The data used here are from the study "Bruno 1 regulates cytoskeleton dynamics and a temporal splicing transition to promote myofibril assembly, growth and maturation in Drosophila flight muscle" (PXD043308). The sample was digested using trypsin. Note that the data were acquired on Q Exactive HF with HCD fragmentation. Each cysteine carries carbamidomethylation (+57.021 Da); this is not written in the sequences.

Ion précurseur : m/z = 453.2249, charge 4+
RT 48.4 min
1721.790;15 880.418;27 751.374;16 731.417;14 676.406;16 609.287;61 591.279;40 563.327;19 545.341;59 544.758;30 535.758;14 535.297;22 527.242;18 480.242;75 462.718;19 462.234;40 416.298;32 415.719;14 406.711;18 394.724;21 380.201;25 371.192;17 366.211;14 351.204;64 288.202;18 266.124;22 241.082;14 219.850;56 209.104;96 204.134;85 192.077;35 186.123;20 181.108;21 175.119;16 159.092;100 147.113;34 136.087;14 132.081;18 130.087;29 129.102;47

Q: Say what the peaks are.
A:
129.102 y1-H2O
130.087 y1-NH3
147.113 y1
181.108 a2
186.123 y2-H2O
204.134 y2
209.104 b2
266.124 b3
351.204 y3
371.192 b8-H2O(2+)
380.201 b8(2+)
406.711 b9-H2O(2+)
415.719 b9(2+)
462.234 y4-H2O
480.242 y4
535.297 b6
535.758 b11-H2O(2+)
544.758 b11(2+)
591.279 y5-H2O
609.287 y5
1721.790 y16-NH3

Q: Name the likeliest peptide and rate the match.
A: AHGIGVHSAEEIEEFGK
Confidence: high
Next best: none